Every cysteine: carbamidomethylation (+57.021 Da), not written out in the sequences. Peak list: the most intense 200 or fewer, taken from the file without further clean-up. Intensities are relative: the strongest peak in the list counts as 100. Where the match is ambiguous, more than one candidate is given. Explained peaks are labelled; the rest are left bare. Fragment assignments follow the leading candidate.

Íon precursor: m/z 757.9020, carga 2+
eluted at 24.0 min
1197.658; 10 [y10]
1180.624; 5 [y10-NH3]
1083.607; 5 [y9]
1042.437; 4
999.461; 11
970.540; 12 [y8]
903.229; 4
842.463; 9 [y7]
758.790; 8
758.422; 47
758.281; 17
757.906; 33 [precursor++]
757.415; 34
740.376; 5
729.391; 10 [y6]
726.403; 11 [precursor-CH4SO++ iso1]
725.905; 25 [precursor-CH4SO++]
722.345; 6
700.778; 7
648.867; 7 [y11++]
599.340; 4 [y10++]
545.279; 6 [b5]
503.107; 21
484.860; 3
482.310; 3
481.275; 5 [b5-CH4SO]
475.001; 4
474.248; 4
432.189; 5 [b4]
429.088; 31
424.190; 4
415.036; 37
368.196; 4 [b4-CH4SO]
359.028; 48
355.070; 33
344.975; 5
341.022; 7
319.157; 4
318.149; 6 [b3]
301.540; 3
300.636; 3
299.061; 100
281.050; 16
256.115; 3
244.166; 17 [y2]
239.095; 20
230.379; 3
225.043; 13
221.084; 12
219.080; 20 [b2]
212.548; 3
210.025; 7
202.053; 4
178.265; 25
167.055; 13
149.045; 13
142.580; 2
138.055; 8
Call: AM[Oxidation]VNLQIQKDNPK
Confidence in the match: secure, 99%
Modifications: oxidation on M2
Monoisotopic mass: 1513.7923 Da
Intensity explained: 24%
Cleavages seen: 7 of 12
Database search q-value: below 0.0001
From protein: CDGSH iron-sulfur domain-containing protein 1 (Cisd1, Q91WS0)
Residues: 43-55
Taxon: Mus musculus
Precursor neutral mass: 1513.789 Da

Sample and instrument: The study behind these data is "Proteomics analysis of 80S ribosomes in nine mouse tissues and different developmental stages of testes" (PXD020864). The sample analysed here came from Mus musculus. Proteins were subjected to digestion with trypsin. Instrument: Orbitrap Fusion Lumos; fragmentation: HCD.